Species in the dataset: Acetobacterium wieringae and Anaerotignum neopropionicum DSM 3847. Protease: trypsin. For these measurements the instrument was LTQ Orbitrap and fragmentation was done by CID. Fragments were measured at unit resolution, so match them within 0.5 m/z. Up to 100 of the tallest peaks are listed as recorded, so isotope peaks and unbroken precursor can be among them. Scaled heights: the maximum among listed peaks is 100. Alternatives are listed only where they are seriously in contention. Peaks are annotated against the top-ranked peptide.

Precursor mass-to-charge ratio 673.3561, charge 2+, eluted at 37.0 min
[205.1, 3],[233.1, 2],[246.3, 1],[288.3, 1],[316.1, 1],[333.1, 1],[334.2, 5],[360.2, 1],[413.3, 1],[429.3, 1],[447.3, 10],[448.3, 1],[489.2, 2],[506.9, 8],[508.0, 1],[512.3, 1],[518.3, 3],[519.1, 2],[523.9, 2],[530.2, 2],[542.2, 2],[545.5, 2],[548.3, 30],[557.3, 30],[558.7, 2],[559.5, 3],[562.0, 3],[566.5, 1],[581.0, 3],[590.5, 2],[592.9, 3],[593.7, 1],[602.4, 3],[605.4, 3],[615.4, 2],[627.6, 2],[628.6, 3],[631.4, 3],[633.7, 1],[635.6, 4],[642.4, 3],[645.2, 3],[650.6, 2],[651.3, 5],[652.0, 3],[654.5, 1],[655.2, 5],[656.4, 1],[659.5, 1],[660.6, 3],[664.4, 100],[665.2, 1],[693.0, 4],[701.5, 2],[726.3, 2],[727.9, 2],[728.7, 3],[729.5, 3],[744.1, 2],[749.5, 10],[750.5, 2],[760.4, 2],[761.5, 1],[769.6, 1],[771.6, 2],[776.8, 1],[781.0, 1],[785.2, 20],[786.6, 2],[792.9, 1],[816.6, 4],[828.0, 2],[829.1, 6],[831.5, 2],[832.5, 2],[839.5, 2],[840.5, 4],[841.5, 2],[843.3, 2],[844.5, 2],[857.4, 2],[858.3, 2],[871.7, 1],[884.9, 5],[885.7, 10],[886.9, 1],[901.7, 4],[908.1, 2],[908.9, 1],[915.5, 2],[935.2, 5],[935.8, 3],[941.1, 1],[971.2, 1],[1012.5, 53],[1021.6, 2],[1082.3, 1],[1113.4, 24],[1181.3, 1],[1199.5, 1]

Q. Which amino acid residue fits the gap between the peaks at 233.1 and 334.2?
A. They sit 101.1 apart, and that matches threonine (T) (residue mass 101.0).

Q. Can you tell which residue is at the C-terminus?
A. It is lysine (K).

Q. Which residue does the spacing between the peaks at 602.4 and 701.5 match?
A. The gap equals 99.1 and corresponds to valine (V), which has a residue mass of 99.1.

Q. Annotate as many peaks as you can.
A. 602.4 is y5; 701.5 is y6 +V; 816.6 is y7 +D; 915.5 is y8 +V; 1012.5 is y9 +P; 506.9 is y9(2+); 1113.4 is y10 +T; 557.3 is y10(2+); 233.1 is b2 +TM; 334.2 is b3 +T; 645.2 is b6 +PVD; 548.3 is y10-H2O(2+); 205.1 is a2; 664.4 is parent-H2O(2+)

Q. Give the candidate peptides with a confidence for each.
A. TMTPVDVINEVK
ID confidence: 0.99
Could also be: -

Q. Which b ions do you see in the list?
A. b2, b3 and b6.

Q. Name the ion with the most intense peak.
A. At m/z 664.4 the ion is parent-H2O(2+), which denotes the whole peptide after loss of water.